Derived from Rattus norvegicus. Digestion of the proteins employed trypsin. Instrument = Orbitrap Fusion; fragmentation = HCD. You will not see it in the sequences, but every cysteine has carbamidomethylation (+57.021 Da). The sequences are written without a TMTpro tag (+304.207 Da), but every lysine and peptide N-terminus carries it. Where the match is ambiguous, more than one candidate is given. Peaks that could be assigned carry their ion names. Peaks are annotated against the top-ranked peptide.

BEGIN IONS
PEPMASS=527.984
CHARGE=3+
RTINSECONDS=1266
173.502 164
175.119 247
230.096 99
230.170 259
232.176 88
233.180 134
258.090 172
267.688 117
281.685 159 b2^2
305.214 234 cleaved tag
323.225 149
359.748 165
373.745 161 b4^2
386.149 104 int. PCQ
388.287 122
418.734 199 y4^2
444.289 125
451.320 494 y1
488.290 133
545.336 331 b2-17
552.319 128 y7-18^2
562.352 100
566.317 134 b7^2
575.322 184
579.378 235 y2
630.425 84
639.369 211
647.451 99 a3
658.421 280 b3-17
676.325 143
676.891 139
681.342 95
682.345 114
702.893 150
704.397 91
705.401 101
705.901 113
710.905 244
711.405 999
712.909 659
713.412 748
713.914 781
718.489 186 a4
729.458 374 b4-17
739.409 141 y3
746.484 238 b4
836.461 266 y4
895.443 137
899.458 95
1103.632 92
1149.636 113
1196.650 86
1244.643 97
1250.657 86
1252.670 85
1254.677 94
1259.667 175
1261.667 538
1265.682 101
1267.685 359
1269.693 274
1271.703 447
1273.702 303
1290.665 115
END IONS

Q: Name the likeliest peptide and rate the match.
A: RTIAPCQK (very strong, 99%)

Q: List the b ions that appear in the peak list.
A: b2, b4 and b7.

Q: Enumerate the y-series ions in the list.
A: y1, y2, y3 and y4.

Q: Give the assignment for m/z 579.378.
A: At m/z 579.378 the ion is y2, which denotes the last 2 residues (QK), charge 1+.

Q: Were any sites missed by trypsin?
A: 1: after R1.